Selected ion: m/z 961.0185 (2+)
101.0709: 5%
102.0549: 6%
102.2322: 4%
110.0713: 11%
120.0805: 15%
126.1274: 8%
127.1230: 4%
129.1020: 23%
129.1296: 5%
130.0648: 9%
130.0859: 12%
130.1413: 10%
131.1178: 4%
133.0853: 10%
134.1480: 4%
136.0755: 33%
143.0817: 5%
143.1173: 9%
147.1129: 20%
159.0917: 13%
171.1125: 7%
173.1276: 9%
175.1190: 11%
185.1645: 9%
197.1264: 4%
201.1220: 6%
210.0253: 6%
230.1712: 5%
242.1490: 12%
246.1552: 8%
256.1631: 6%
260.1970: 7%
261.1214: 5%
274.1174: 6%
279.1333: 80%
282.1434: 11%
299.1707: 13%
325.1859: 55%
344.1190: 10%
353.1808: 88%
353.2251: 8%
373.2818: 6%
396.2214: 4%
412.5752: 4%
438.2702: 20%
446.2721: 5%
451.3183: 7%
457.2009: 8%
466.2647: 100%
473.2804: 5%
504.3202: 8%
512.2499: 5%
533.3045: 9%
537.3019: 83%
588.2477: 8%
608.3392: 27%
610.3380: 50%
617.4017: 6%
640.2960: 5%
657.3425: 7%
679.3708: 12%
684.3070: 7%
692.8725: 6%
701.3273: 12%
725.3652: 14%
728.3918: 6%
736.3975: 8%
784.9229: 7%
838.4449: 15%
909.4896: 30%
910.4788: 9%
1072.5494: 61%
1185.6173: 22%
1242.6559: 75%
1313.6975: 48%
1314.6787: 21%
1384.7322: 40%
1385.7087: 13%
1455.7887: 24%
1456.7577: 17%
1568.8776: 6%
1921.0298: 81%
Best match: [-17.0265]-QAGLLAAAGLYALDHQVAR - confident
Theoretical neutral mass: 1920.0217 Da
Precursor mass error: +0.4 ppm
Share of listed intensity explained: 68%
Cleavages seen: 14 of 18
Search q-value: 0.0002
Precursor neutral mass: 1920.022 Da
Order not shown by the fragments: Q1-L4, Q16-V17
Matched peaks: b5 = 466.26, b4 = 353.18, b6 = 537.30, parent = 1921.03, y11 = 1242.66, y9 = 1072.55, a4 = 325.19, y5 = 610.34, y12 = 1313.70, y13 = 1384.73, Imm-Y = 136.08, y8 = 909.49, b7 = 608.34, y14 = 1455.79, y10 = 1185.62, a5 = 438.27, y7 = 838.44, y6 = 725.37, int(QVA) = 299.17, int(AGL) = 242.15, b8 = 679.37, Imm-H = 110.07, y1 = 175.12, int(GL-CO) = 143.12, y2 = 246.16, b9 = 736.40, int(GL) = 171.11, y15²⁺ = 784.92, y12²⁺ = 657.34, y14²⁺ = 728.39, y13²⁺ = 692.87, y15 = 1568.88, int(LAA) = 256.16, Imm-Q = 101.07, int(AA) = 143.08, y4 = 473.28

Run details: The protease here was trypsin. These are deconvoluted peaks, so an ion of higher charge, the precursor included, can appear at its 1+ m/z.